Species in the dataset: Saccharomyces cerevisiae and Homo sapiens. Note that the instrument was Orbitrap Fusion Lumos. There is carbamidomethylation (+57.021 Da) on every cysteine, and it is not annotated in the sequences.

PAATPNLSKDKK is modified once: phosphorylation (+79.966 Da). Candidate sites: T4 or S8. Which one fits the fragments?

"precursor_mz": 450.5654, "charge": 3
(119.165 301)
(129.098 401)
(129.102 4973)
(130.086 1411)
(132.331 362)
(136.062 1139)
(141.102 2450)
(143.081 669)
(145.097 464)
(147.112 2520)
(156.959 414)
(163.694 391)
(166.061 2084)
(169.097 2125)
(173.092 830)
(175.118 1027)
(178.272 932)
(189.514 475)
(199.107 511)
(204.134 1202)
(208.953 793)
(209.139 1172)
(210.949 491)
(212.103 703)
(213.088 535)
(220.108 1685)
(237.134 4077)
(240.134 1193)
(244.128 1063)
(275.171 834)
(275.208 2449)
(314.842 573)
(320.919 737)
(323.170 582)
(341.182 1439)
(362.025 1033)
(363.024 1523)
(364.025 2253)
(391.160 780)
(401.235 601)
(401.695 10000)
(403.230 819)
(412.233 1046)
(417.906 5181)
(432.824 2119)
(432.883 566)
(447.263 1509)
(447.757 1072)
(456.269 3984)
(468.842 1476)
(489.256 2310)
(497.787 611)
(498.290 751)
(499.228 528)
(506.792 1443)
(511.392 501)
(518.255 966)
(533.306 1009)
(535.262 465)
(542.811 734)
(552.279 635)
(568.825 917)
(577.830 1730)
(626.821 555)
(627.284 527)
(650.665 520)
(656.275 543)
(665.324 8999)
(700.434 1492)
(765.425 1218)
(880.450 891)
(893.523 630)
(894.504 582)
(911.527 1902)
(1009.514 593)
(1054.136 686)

Modification at S8 explains b4 at 341.182, b6 at 552.279 and y8 at 1009.514; modification at T4 does not. It is on S8, making the peptide PAATPNLS(ph)KDKK.

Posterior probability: 0.99
Fragment ions: 129.102 -> y1-H2O, 130.086 -> y1-NH3, 141.102 -> a2, 147.112 -> y1, 169.097 -> b2, 240.134 -> b3, 244.128 -> AAT internal, 275.208 -> y2, 323.170 -> b4-H2O, 341.182 -> b4, 417.906 -> prec-H3PO4+++, 456.269 -> y8-H3PO4++, 489.256 -> b10-H3PO4++, 506.792 -> y9-H3PO4++, 552.279 -> b6, 577.830 -> y11-H3PO4++, 626.821 -> y11++, 700.434 -> y6-H3PO4, 911.527 -> y8-H3PO4, 1009.514 -> y8